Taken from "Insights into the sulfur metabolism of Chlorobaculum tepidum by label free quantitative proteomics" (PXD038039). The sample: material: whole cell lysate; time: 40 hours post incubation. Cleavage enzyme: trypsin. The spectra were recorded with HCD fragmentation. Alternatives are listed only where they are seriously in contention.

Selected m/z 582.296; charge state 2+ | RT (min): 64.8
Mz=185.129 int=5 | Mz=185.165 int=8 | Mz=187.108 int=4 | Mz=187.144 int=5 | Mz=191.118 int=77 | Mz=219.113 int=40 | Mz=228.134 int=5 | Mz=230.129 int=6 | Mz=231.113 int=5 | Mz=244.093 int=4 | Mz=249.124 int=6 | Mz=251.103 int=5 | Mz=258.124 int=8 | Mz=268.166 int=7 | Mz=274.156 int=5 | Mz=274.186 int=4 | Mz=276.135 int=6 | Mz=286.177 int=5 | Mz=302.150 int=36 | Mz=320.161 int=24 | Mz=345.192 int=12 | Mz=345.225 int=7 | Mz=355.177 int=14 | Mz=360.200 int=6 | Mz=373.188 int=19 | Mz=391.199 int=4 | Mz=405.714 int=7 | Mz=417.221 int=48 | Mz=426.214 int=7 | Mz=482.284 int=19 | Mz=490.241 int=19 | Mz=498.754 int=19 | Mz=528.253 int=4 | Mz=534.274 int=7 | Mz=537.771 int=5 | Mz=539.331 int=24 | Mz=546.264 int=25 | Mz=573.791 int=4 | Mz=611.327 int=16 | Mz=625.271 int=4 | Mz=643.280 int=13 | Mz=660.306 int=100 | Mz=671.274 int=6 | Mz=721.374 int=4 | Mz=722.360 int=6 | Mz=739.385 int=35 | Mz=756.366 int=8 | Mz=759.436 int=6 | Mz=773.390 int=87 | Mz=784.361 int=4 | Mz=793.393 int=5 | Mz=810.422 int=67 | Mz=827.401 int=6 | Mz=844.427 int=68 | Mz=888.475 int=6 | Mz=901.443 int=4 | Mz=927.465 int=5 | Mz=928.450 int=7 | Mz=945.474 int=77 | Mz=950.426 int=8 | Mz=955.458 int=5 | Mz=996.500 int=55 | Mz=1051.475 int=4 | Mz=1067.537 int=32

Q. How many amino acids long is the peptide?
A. It has 11 residues.

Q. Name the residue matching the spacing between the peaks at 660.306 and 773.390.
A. The gap comes to 113.084. The residue that fits is leucine or isoleucine (L/I), residue mass 113.084.

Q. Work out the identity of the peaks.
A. 660.306 y(6), 773.390 y(7), 945.474 y(9), 191.118 a(2), 844.427 y(8), 417.221 y(4), 219.113 b(2), 302.150 b(3)-H2O, 546.264 y(5), 320.161 b(3), 373.188 b(4)-H2O, 643.280 y(6)-NH3, 756.366 y(7)-NH3, 268.166 int TAL-H2O, 928.450 y(9)-NH3, 827.401 y(8)-NH3, 360.200 y(3), 249.124 int FT, 537.771 y(10)-H2O++, 927.465 y(9)-H2O, 185.129 int AL, 231.113 int FT-H2O, 286.177 int TAL, 228.134 int LN, 391.199 b(4), 528.253 y(5)-H2O, 244.093 int NE

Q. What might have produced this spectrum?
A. AFTALNEGGQR (almost certain, 99%)

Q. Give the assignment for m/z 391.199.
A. The peak at m/z 391.199 belongs to b(4), i.e. the first 4 residues (AFTA), charge 1+.